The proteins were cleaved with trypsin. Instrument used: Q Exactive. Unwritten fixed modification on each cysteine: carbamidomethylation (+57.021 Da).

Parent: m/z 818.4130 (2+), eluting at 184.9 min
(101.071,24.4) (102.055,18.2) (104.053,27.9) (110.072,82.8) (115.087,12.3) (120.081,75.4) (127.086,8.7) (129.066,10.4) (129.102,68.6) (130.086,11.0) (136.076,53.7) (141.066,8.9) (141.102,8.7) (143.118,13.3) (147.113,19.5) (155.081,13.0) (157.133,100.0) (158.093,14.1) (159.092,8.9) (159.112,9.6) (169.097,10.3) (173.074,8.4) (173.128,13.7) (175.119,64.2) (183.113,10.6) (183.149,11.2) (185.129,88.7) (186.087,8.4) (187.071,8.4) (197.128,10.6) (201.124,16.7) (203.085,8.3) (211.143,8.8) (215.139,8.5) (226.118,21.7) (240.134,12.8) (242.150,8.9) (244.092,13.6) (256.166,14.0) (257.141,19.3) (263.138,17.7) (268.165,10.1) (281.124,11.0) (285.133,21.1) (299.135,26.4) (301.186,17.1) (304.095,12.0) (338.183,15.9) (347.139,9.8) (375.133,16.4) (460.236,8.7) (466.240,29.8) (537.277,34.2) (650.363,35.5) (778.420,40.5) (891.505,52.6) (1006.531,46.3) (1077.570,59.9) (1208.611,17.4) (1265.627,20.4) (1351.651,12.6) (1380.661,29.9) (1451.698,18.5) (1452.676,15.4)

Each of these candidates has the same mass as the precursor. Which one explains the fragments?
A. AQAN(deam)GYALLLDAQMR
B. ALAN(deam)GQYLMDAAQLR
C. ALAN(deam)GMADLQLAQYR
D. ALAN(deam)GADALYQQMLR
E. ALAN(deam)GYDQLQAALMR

Answer C: ALAN(deam)GMADLQLAQYR.

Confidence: confident, 99%
Peak annotations:
157.133 a2
185.129 b2
175.119 y1
1077.570 y9
136.076 immonium Y
891.505 y7
1006.531 y8
778.420 y6
650.363 y5
537.277 y4
1380.661 y12
466.240 y3
104.053 immonium M
101.071 immonium Q
1265.627 y11
1451.698 y13
1208.611 y10
375.133 int(AN(deam)GM)
338.183 y2
158.093 y1-NH3
256.166 b3
244.092 int(AN(deam)G)
304.095 int(N(deam)GM)
242.150 int(LQ)
187.071 int(AN(deam))
203.085 int(MA)